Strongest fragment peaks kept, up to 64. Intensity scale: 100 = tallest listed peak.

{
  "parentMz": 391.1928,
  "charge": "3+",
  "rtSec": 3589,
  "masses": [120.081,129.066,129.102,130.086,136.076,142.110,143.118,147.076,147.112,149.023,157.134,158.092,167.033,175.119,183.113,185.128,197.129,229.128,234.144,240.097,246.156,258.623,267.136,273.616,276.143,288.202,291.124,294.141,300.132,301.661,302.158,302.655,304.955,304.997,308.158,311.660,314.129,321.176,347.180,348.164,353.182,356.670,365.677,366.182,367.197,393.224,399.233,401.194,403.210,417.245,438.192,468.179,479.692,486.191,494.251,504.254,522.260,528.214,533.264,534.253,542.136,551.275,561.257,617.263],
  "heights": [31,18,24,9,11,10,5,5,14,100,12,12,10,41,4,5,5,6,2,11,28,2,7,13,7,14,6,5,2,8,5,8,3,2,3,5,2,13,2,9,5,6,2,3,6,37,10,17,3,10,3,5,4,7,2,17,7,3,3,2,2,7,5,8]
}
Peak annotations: y1 at 175.119; y2 at 246.156; y3 at 393.224; y4(2+) at 273.616; y5 at 617.263; y6(2+) at 365.677; y7(2+) at 401.194; y1-NH3 at 158.092; y2-NH3 at 229.128; y4-H2O at 528.214; y5-H2O(2+) at 300.132; y6-H2O(2+) at 356.670; b2-H2O at 240.097; b3-H2O at 353.182; F immonium at 120.081
Hits:
* EQLAIAEFAR + an aluminium ion in place of three protons (+23.958 Da) (site open), high, 90%
Protein's organism: Mus musculus

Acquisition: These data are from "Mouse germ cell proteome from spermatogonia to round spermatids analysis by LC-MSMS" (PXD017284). The specimen is from Mus musculus. Sample conditions: material: male germ cells; time: round spermatids; fraction: fraction 1. The proteins were cleaved with trypsin. Instrument and fragmentation method: Q Exactive HF, HCD.